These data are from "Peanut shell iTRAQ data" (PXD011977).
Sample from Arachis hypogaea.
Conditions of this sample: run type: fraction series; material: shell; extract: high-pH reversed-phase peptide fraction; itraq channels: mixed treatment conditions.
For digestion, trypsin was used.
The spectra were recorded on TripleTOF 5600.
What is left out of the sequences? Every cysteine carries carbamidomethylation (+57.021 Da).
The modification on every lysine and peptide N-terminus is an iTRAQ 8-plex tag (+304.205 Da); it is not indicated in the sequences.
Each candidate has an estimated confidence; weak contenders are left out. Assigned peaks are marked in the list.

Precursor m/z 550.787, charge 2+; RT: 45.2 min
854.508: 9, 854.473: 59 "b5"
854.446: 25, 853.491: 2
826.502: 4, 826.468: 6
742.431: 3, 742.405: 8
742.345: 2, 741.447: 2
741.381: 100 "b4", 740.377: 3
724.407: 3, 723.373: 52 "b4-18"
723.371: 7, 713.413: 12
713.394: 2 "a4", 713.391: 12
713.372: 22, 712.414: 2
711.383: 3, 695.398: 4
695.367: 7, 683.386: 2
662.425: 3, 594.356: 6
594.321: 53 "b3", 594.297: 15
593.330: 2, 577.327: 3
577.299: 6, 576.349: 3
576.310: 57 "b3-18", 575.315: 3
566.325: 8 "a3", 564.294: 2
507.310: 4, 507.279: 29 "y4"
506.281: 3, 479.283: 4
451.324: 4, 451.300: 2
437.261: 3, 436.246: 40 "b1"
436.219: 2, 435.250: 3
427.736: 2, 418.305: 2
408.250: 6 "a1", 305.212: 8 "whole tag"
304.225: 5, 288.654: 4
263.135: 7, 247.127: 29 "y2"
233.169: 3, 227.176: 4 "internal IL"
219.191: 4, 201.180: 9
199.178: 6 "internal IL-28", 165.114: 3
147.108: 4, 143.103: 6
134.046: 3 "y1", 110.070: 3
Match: MASFILD
How sure: fair
Next best: MSAFILD [speculative]
The order of two neighbouring residues is in doubt.
Measured neutral mass: 1099.559 Da